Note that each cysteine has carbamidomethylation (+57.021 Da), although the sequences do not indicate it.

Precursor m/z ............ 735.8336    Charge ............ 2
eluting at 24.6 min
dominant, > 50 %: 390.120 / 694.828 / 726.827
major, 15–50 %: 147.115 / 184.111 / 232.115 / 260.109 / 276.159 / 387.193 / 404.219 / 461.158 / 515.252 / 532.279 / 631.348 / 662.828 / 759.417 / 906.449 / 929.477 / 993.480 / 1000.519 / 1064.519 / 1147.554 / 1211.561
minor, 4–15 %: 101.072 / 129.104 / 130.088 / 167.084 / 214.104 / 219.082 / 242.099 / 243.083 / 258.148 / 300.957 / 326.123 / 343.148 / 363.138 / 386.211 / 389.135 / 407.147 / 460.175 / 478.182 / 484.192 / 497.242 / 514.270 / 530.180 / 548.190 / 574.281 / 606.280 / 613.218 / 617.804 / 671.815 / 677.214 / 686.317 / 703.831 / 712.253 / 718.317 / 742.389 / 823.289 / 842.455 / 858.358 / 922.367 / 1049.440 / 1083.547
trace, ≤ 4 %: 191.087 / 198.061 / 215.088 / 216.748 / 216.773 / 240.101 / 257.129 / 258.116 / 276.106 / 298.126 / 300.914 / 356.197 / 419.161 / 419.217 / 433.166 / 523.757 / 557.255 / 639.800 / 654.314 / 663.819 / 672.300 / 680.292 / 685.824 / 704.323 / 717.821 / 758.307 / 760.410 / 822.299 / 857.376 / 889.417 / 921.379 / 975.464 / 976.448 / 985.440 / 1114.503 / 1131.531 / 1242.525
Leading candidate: QMM(+15.99)ASM(+15.99)QVQQEK
Reliability: 99%
PTMs: oxidation on M3 and oxidation on M6 | Monoisotopic mass: 1469.6313 Da | Cleavages seen: 10 of 11
Labelled peaks:
a1 101.072
y1-H2O 129.104
y1-NH3 130.088
y1 147.115
int. M(+15.99)A-CO 191.087
int. M(+15.99)A 219.082
a2 232.115
b2-H2O 242.099
b2-NH3 243.083
int. QQ 257.129
y2-H2O 258.148
b2 260.109
int. M(+15.99)Q 276.106
y2 276.159
b3-CH4SO 343.148
int. QVQ 356.197
int. SM(+15.99)Q 363.138
y3-H2O 386.211
y3-NH3 387.193
b3-H2O 389.135
b3-NH3 390.120
y3 404.219
b3 407.147
b4-H2O 460.175
b4-NH3 461.158
b4 478.182
y8++ 497.242
y4-H2O 514.270
y4-NH3 515.252
y9-H2O++ 523.757
y4 532.279
b5-NH3 548.190
y10-CH4SO++ 574.281
y10++ 606.280
y5 631.348
parent-CH4SO++ 703.831
b6 712.253
parent-H2O++ 726.827
y6-NH3 742.389
b7-H2O 822.299
b7-NH3 823.289
y7-NH3 889.417
y7 906.449
b8-H2O 921.379
y8-CH4SO 929.477
y8-H2O 975.464
y8-NH3 976.448
y8 993.480
y9-CH4SO 1000.519
b9-H2O 1049.440
y9 1064.519
y10-CH4SO 1147.554
y10 1211.561

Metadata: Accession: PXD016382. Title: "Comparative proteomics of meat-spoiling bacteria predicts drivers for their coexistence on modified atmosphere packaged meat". The sample: material: bacterial cells; medium: meat simulation medium; time: exponential growth phase. Protease used: trypsin. Acquired on Q Exactive HF-X with HCD.